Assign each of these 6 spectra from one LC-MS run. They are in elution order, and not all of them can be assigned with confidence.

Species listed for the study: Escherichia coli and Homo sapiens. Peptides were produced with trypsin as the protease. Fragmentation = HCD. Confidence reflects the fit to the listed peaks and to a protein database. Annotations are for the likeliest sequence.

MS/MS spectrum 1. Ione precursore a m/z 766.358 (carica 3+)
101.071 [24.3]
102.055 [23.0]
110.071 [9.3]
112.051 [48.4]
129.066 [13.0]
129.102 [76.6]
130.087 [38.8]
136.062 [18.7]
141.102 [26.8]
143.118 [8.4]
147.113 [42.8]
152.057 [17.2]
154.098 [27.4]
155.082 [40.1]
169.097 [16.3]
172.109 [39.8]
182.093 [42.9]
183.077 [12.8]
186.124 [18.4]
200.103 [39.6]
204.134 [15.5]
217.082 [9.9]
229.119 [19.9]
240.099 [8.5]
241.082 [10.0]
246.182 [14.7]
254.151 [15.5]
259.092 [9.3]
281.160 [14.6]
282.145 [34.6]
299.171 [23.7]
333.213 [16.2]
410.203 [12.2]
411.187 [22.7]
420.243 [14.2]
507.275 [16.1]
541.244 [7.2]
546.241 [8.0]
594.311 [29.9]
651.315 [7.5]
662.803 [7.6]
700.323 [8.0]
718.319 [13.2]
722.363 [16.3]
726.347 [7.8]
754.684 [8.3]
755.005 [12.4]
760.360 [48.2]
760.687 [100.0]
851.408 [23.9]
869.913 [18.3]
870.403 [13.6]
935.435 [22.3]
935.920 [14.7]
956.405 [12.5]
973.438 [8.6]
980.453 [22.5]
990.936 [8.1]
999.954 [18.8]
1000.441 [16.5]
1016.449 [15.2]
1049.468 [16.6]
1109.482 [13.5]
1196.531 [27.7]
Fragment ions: 760.687 = parent-NH3³⁺; 129.102 = y1-H2O; 760.360 = parent-H2O³⁺; 182.093 = b2-H2O; 147.113 = y1; 172.109 = a2; 200.103 = b2; 130.087 = y1-NH3; 282.145 = b3-NH3; 594.311 = y6; 1196.531 = y11; 101.071 = a1; 851.408 = y8; 299.171 = b3; 102.055 = E immonium; 411.187 = b4-NH3; 980.453 = y9; 935.435 = y16²⁺; 229.119 = internal-VE; 999.954 = y17²⁺; 869.913 = y15²⁺; 1049.468 = y18²⁺; 722.363 = y7; 333.213 = y3; 507.275 = y5; 246.182 = y2; 281.160 = b3-H2O; 420.243 = y4; 1109.482 = y10; 183.077 = b2-NH3; 956.405 = b8-NH3; 410.203 = b4-H2O; 241.082 = internal-EE-H2O; 217.082 = internal-SE; 259.092 = internal-EE; 973.438 = b8; 990.936 = y17-H2O²⁺; 546.241 = y10-H2O²⁺; 726.347 = b6-H2O; 662.803 = y12²⁺; 541.244 = b5-H2O
Possible identities:
#1 QAVEMK[Carbamidomethyl]NDKSEEEQSSSSVK: 60%
#2 QAVEMKND[Carbamidomethyl]KSEEEQSSSSVK: 15%

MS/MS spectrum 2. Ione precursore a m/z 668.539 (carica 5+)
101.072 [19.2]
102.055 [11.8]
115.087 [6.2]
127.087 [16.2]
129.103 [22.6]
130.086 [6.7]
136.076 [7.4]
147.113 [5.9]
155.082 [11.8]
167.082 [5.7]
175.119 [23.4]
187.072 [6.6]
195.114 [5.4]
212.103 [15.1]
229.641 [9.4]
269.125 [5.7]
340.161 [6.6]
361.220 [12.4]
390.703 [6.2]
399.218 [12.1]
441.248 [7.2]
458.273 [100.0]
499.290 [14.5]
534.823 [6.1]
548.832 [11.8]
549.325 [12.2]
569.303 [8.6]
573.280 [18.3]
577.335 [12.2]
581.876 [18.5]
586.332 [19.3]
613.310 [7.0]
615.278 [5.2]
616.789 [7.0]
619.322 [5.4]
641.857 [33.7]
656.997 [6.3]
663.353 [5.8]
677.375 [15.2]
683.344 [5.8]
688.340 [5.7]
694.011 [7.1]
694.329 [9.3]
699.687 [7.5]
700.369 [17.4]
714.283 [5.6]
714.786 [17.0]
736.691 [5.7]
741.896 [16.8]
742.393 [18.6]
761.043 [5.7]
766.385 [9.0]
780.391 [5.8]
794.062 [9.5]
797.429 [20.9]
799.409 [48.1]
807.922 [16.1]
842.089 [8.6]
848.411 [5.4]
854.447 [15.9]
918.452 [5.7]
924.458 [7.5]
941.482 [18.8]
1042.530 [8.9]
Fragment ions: 458.273 = y4; 799.409 = b16²⁺; 641.857 = b13²⁺; 175.119 = y1; 797.429 = y7; 586.332 = y5; 101.072 = Q immonium; 941.482 = y9; 742.393 = b15²⁺ iso1; 700.369 = y6; 741.896 = b15²⁺; 127.087 = a2; 854.447 = y8; 677.375 = b14²⁺; 212.103 = internal-PN; 499.290 = b10²⁺; 361.220 = y3; 577.335 = b12²⁺; 399.218 = y7²⁺; 102.055 = E immonium; 155.082 = b2; 229.641 = y4²⁺; 1042.530 = y10; 569.303 = y5-NH3; 924.458 = y9-NH3; 699.687 = b20³⁺; 441.248 = y4-NH3; 187.072 = internal-GE; 340.161 = internal-PNQ; 656.997 = b19³⁺; 390.703 = y7-NH3²⁺; 683.344 = y6-NH3; 269.125 = internal-GPN; 195.114 = internal-PP
Possible identities:
#1 GPPRPRPAPAVGEAEDKENQQATSGPNQPSVR at M+1: 60%
#2 GPPRPRPAPAVGEAEDKEN[Deamidated]QQATSGPNQPSVR: 20%

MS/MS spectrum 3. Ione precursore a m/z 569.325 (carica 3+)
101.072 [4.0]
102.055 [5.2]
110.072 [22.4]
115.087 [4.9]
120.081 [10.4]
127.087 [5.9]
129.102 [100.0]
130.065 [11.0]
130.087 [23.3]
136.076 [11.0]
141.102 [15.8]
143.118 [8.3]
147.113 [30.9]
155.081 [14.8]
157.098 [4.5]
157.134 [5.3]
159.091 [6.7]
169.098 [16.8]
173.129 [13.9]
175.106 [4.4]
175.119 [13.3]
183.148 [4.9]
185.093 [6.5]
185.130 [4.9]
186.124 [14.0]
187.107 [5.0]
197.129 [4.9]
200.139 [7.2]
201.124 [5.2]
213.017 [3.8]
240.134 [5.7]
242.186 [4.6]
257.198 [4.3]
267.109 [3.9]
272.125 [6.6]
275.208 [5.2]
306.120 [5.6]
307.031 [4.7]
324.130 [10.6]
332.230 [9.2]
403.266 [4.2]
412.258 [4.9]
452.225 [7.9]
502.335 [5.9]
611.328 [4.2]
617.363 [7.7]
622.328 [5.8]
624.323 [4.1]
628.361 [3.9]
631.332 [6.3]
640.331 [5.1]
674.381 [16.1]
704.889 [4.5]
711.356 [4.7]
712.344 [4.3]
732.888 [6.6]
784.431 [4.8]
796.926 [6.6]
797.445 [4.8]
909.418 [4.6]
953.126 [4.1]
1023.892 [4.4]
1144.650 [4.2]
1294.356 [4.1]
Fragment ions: 129.102 = y1-H2O; 147.113 = y1; 130.087 = y1-NH3; 110.072 = H immonium; 674.381 = y6; 141.102 = b3-H2O²⁺; 324.130 = internal-GEH; 332.230 = y2; 452.225 = internal-KGEH; 617.363 = y5; 796.926 = y15²⁺; 732.888 = y14²⁺; 272.125 = internal-GDV; 502.335 = y4; 306.120 = internal-GEH-H2O; 102.055 = E immonium; 242.186 = b2; 403.266 = y3
Possible identities:
#1 IKGEHPGLSIGDVAK[Carbamidomethyl]K: 30%
#2 IKGEH[Carbamidomethyl]PGLSIGDVAKK: 5%

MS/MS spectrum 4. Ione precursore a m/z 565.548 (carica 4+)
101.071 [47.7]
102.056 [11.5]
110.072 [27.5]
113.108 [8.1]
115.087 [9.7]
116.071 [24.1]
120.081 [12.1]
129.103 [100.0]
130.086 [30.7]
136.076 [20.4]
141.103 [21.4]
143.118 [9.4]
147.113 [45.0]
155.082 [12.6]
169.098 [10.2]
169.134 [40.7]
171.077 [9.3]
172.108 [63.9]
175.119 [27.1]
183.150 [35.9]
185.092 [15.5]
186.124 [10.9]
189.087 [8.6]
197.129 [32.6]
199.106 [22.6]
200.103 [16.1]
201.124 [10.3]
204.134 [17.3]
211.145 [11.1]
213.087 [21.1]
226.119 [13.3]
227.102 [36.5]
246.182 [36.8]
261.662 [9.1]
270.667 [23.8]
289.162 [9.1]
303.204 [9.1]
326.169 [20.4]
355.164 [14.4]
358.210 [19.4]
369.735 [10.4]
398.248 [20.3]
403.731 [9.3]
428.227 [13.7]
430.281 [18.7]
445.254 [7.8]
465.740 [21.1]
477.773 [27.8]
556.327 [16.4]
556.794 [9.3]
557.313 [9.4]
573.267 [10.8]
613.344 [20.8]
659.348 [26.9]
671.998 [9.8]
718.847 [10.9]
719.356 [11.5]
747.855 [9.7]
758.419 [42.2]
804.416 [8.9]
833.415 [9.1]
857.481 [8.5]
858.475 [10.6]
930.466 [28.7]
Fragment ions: 129.103 = y1-H2O; 147.113 = y1; 246.182 = y2; 130.086 = y1-NH3; 613.344 = b5; 136.076 = Y immonium; 428.227 = b4; 102.056 = E immonium; 718.847 = y12²⁺; 671.998 = b17³⁺; 403.731 = b7-NH3²⁺
Possible identities:
#1 RSPSK[Carbamidomethyl]PLPEVTDEYKNDVK: 30%
#2 [Carbamidomethyl]-RSPSKPLPEVTDEYKNDVK: 5%

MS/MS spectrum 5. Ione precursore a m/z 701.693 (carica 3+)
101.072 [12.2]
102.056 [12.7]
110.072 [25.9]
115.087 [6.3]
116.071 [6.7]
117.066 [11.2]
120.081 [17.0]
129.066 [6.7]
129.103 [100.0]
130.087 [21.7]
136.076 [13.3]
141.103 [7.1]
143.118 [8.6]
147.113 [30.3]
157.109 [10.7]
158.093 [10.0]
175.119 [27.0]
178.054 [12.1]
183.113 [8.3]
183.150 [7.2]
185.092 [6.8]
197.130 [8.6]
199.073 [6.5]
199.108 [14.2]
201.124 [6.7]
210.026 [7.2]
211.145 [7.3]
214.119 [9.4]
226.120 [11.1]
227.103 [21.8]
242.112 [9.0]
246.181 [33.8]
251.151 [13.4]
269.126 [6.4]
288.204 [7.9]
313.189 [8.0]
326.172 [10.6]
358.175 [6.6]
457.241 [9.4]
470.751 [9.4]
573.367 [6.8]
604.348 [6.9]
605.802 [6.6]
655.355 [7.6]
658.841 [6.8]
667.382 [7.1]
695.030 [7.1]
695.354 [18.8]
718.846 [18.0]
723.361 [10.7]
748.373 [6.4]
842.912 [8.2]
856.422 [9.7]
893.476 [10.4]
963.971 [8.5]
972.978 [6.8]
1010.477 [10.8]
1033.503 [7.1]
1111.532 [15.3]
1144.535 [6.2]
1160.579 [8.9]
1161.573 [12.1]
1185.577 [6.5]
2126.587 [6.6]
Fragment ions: 129.103 = y1-H2O; 246.181 = y2; 147.113 = y1; 130.087 = y1-NH3; 718.846 = y12²⁺; 1111.532 = y9; 136.076 = Y immonium; 102.056 = E immonium; 117.066 = a1; 1010.477 = y8; 326.172 = internal-PEV; 893.476 = b8; 214.119 = a2; 457.241 = b4; 242.112 = b2; 313.189 = internal-PSK; 667.382 = b6; 358.175 = internal-KND; 605.802 = y10²⁺
Possible identities:
#1 [Carbamidomethyl]-SPSKPLPEVTDEYKNDVK: 20%
#2 SPSK[Carbamidomethyl]PLPEVTDEYKNDVK: 15%

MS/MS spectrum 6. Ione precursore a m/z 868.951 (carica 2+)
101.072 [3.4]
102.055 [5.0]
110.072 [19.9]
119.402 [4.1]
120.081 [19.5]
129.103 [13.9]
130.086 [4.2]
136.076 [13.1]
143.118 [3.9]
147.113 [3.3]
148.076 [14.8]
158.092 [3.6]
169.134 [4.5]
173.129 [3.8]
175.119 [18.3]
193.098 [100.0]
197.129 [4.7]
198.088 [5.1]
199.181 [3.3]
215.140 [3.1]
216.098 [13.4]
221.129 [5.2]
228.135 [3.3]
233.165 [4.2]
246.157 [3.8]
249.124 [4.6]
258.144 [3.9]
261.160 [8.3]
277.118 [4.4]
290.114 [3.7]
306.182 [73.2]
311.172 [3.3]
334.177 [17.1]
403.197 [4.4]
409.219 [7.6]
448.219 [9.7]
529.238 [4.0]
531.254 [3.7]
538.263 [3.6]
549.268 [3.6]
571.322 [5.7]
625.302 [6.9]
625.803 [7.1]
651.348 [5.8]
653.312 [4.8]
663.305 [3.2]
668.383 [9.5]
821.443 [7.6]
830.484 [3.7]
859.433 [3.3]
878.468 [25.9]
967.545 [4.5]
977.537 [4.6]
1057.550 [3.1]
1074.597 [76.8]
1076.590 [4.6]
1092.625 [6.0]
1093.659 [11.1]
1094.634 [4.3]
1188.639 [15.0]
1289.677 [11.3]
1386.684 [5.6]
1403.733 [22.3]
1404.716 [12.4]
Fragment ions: 193.098 = a1; 1074.597 = y10; 306.182 = a2; 878.468 = y8; 1403.733 = y13; 175.119 = y1; 334.177 = b2; 1188.639 = y11; 216.098 = internal-NT; 136.076 = Y immonium; 1289.677 = y12; 448.219 = b3; 409.219 = y3; 651.348 = y5; 198.088 = internal-NT-H2O; 102.055 = E immonium; 197.129 = internal-PV; 977.537 = y9; 169.134 = internal-PV-CO; 246.157 = y2; 531.254 = b4-H2O; 549.268 = b4; 158.092 = y1-NH3; 538.263 = y4; 228.135 = internal-LN; 859.433 = b7; 311.172 = internal-NPV; 663.305 = b5
Possible identities:
#1 [Carbamidomethyl]-YLNTNPVGGLLEYAR: 65%